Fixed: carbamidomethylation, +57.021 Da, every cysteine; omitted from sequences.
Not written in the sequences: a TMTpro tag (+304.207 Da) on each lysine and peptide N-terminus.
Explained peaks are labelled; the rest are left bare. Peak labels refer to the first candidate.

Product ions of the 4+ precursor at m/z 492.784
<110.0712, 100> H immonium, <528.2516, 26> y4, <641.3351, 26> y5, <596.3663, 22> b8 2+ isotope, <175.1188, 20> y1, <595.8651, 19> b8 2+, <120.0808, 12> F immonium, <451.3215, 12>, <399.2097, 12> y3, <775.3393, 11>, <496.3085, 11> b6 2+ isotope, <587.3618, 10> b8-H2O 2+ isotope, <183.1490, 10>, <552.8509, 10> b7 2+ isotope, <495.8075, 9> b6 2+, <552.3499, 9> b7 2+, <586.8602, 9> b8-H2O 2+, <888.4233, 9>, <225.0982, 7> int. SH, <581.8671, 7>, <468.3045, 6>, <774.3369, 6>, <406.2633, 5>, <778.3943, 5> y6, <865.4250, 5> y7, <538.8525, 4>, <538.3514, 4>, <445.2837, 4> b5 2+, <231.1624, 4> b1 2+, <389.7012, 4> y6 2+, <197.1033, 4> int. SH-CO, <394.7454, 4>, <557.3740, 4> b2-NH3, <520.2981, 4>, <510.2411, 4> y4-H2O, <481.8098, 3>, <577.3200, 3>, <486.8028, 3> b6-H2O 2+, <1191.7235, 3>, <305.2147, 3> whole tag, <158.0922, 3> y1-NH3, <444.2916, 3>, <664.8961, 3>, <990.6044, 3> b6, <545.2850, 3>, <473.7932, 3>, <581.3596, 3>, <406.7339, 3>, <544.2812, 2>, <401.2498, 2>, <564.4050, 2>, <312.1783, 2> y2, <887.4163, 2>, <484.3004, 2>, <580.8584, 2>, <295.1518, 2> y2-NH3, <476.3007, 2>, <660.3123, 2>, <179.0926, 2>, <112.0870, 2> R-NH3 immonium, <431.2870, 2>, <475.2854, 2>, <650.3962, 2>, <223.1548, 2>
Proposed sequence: RLPAFTLSHLESHR (0.99)
Cleavages seen: 10 of 13; Protein match: BOS complex subunit NCLN (NCLN, Q969V3); Taxon: Homo sapiens; Measured neutral mass: 1967.107 Da

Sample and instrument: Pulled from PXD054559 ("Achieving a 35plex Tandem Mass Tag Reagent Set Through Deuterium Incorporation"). The sample material stems from Homo sapiens. Sample details: material: cells. Digestion enzyme: trypsin. Fragment ions were generated by HCD.